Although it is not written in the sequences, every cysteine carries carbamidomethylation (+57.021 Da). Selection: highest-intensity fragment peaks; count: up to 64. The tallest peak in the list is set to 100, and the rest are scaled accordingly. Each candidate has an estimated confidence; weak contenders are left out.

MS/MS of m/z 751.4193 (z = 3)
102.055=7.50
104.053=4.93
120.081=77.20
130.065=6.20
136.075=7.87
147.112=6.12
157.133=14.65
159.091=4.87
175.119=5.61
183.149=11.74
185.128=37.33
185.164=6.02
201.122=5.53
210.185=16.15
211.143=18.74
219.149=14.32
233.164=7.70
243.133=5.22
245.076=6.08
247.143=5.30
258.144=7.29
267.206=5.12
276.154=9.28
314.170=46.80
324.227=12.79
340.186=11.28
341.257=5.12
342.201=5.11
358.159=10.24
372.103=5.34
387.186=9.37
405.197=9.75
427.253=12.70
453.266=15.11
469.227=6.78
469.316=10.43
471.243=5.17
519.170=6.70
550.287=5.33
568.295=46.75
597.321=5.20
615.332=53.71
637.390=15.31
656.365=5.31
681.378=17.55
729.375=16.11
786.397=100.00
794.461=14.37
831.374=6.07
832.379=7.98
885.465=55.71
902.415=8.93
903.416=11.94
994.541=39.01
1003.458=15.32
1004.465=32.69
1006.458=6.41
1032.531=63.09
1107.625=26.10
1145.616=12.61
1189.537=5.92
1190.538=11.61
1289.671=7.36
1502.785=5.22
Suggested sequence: LAELPLLEDLLFVGNPLEEK 99%
Mods: none; Chemical formula: C105H170N22O32; Precursor error: +0.4 ppm; Matched intensity: 77%; Measured neutral mass: 2251.236 Da
Fragment ions:
102.055=7.50 imm E
104.053=4.93 unknown
120.081=77.20 imm F
130.065=6.20 unknown
136.075=7.87 unknown
147.112=6.12 y1
157.133=14.65 a2
159.091=4.87 unknown
175.119=5.61 unknown
183.149=11.74 internal LP-CO
185.128=37.33 b2
185.164=6.02 unknown
201.122=5.53 unknown
210.185=16.15 unknown
211.143=18.74 internal LP
219.149=14.32 internal FV-CO
233.164=7.70 unknown
243.133=5.22 internal EL
245.076=6.08 internal ED
247.143=5.30 internal FV
258.144=7.29 y2-H2O
267.206=5.12 unknown
276.154=9.28 y2
314.170=46.80 b3
324.227=12.79 internal LPL
340.186=11.28 internal ELP
341.257=5.12 unknown
342.201=5.11 internal DLL
358.159=10.24 internal LED
372.103=5.34 unknown
387.186=9.37 y3-H2O
405.197=9.75 y3
427.253=12.70 b4
453.266=15.11 internal ELPL
469.227=6.78 internal PLEE
469.316=10.43 unknown
471.243=5.17 internal LLED
519.170=6.70 unknown
550.287=5.33 unknown
568.295=46.75 internal PLLED
597.321=5.20 y5-H2O
615.332=53.71 y5
637.390=15.31 b6
656.365=5.31 unknown
681.378=17.55 internal PLLEDL
729.375=16.11 y6
786.397=100.00 y7
794.461=14.37 unknown
831.374=6.07 unknown
832.379=7.98 unknown
885.465=55.71 y8
902.415=8.93 unknown
903.416=11.94 unknown
994.541=39.01 b9
1003.458=15.32 unknown
1004.465=32.69 unknown
1006.458=6.41 unknown
1032.531=63.09 y9
1107.625=26.10 b10
1145.616=12.61 y10
1189.537=5.92 unknown
1190.538=11.61 unknown
1289.671=7.36 unknown
1502.785=5.22 unknown

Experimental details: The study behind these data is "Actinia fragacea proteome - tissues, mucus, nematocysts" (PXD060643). This sample is of Actinia fragacea origin. Recorded for this sample: material: nematocysts; extract: SDT buffer protein extract, trypsin digest. The sample was digested using trypsin. Mass spectrometer used: Q Exactive HF.